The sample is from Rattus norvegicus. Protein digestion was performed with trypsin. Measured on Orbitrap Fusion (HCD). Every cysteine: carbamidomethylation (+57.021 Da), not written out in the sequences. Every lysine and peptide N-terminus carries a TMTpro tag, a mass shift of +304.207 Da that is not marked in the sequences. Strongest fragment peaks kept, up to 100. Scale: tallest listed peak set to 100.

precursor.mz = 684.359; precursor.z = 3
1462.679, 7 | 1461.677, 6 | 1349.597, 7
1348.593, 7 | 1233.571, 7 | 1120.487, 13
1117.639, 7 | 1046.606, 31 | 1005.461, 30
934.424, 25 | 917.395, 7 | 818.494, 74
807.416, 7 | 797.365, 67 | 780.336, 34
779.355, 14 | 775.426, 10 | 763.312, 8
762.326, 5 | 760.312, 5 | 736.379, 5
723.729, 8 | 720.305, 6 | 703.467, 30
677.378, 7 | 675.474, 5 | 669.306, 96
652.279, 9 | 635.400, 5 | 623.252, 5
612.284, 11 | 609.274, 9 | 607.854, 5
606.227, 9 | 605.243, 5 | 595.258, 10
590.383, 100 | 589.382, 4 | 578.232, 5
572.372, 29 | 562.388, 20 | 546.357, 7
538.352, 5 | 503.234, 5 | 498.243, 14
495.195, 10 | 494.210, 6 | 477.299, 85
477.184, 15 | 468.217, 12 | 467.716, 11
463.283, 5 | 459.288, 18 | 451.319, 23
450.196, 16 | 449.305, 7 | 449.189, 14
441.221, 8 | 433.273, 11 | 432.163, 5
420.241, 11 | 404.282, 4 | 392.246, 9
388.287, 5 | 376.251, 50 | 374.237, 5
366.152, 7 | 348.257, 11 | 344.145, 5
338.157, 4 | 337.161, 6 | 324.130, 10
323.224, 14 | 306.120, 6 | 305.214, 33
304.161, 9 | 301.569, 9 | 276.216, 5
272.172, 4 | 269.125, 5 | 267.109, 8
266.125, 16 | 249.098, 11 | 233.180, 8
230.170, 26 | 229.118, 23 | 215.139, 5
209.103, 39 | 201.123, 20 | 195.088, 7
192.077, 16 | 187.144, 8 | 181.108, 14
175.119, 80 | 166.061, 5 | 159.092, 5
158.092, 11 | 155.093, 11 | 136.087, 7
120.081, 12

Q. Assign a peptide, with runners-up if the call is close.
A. ATIIDLDAHQGNGHER [almost certain]

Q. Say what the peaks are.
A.
| m/z | ion |
|---|---|
| 158.092 | y1-NH3 |
| 175.119 | y1 |
| 181.108 | internal AH-CO |
| 187.144 | internal TI-CO |
| 195.088 | internal GH |
| 201.123 | internal ID-CO |
| 209.103 | internal AH |
| 215.139 | internal TI |
| 229.118 | internal ID |
| 249.098 | internal HE-H2O |
| 266.125 | internal HQ |
| 267.109 | internal HE |
| 304.161 | y2 |
| 305.214 | intact tag |
| 324.130 | internal DAH |
| 337.161 | internal AHQ |
| 344.145 | internal DLD |
| 348.257 | a1 |
| 366.152 | internal GNGH |
| 376.251 | b1 |
| 441.221 | y3 |
| 449.305 | a2 |
| 459.288 | b2-H2O |
| 467.716 | y8++ |
| 468.217 | y8++ M+1 |
| 477.299 | b2 |
| 498.243 | y4 |
| 503.234 | y9++ |
| 562.388 | a3 |
| 572.372 | b3-H2O |
| 590.383 | b3 |
| 595.258 | y5-NH3 |
| 612.284 | y5 |
| 652.279 | y6-NH3 |
| 669.306 | y6 |
| 675.474 | a4 |
| 703.467 | b4 |
| 779.355 | y7-H2O |
| 780.336 | y7-NH3 |
| 797.365 | y7 |
| 818.494 | b5 |
| 917.395 | y8-NH3 |
| 934.424 | y8 |
| 1005.461 | y9 |
| 1046.606 | b7 |
| 1117.639 | b8 |
| 1120.487 | y10 |
| 1233.571 | y11 |
| 1348.593 | y12 |
| 1349.597 | y12 M+1 |
| 1461.677 | y13 |
| 1462.679 | y13 M+1 |

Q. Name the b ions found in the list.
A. b1, b2, b3, b4, b5, b7 and b8.

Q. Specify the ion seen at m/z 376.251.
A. The ion b1 accounts for m/z 376.251: the first residue (A), charge 1+.

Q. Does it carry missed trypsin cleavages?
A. Zero.

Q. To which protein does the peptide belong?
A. Histone deacetylase 11 (Hdac11, A0ABK0KYX2), residues 264 to 279.